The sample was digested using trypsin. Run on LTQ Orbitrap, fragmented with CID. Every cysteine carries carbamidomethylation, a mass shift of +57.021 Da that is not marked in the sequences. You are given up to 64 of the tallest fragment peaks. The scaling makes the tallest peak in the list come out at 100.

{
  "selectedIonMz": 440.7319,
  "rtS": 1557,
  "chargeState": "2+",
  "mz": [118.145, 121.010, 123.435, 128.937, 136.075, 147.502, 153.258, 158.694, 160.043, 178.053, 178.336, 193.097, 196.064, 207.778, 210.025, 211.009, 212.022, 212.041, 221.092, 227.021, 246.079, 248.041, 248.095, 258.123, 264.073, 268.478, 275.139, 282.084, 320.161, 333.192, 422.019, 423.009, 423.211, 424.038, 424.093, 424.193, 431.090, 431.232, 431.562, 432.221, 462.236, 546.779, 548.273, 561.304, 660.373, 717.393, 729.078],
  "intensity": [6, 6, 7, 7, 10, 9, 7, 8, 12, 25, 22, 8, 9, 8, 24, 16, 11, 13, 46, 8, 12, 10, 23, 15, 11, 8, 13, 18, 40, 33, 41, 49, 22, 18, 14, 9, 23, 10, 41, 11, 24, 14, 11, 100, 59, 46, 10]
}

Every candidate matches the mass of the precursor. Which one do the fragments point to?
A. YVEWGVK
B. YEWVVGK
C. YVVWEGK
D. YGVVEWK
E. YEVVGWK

Selected: D, YGVVEWK. Counting the matched b and y ions gives 1 for A, 1 for B, 1 for C, 8 for D and 3 for E.

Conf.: firm
What each peak is: imm. Y (136.08), a2 (193.10), b2 (221.09), b3 (320.16), y2 (333.19), p-17^2+ (432.22), y3 (462.24), b5 (548.27), y4 (561.30), y5 (660.37), y6 (717.39)